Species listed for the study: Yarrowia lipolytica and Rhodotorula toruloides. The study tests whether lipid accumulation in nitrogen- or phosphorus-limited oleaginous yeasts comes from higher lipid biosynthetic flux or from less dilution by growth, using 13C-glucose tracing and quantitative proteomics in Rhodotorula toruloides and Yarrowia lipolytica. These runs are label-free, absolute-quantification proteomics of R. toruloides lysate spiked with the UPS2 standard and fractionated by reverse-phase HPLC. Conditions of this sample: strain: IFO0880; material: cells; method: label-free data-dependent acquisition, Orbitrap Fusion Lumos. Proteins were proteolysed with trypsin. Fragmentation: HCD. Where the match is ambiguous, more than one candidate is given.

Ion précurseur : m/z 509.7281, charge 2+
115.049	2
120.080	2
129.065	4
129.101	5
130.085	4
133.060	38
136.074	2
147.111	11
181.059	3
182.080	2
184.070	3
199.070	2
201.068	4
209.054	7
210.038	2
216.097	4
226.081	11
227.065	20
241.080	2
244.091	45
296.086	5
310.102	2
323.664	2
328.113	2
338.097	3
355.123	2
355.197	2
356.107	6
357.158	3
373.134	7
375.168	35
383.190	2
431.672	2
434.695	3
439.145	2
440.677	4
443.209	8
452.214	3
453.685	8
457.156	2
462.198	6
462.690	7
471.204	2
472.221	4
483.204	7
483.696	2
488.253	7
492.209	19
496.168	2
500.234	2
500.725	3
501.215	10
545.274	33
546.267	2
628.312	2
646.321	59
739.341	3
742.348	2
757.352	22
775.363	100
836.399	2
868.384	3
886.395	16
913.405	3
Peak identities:
147.111,y1
375.168,y2
488.253,y3
545.274,y4
646.321,y5
323.664,y5^2
775.363,y6
452.214,y7^2
244.091,b2
373.134,b3
129.101,y1-H2O
130.085,y1-NH3
357.158,y2-H2O
628.312,y5-H2O
757.352,y6-H2O
886.395,y7-NH3
443.209,y7-H2O^2
226.081,b2-H2O
227.065,b2-NH3
355.123,b3-H2O
356.107,b3-NH3
457.156,b4-NH3
216.097,a2
500.725,prec-H2O^2
501.215,prec-NH3^2
First choice: DQETGLC(+125.05)K
Confidence: 0.99
Alternatives: n/a
Mods: N-ethylmaleimide on C7; Formula: C41H67N11O17S; Mass error: -2.0 ppm; Explained intensity: 70%; Species: Rhodotorula toruloides; Order taken from the database: none